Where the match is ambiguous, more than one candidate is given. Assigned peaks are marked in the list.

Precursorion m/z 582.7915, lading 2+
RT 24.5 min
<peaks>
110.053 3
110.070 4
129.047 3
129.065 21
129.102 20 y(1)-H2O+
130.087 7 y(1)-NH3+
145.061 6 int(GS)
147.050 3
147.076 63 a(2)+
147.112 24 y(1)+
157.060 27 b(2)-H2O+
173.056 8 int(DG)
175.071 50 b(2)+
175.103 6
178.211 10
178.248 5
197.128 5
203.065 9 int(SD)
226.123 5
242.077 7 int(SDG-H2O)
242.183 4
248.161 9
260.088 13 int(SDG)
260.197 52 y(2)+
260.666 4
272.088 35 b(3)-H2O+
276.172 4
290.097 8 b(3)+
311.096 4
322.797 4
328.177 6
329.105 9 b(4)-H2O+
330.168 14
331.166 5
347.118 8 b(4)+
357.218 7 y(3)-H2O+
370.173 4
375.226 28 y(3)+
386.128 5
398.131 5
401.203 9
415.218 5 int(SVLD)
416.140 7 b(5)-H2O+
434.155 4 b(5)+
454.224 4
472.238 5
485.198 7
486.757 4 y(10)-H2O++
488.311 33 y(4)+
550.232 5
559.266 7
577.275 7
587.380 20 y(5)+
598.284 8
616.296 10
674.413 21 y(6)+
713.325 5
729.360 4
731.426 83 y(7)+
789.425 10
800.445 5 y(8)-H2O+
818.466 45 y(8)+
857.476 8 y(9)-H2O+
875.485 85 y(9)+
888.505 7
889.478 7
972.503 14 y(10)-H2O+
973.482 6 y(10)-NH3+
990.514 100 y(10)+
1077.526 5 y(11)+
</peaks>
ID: SSDGSGSVLDIK, firm
Formula: C47H81N13O21
Cleavages seen: 11 of 11
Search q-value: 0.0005
Protein match: Uncharacterized protein (I4F81_012594, A0ACC3CJY5)
Protein positions: 323-334
Precursor neutral mass: 1163.568 Da

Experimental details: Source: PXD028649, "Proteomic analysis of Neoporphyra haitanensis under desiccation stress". Material from Pyropia haitanensis was analysed. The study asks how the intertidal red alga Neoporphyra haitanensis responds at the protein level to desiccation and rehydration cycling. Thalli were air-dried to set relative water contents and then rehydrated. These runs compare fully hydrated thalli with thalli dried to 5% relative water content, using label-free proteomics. Recorded for this sample: material: thalli; treatment: desiccation to 5% relative water content. Protease for the digest: trypsin. These are HCD spectra acquired on Orbitrap Fusion Lumos.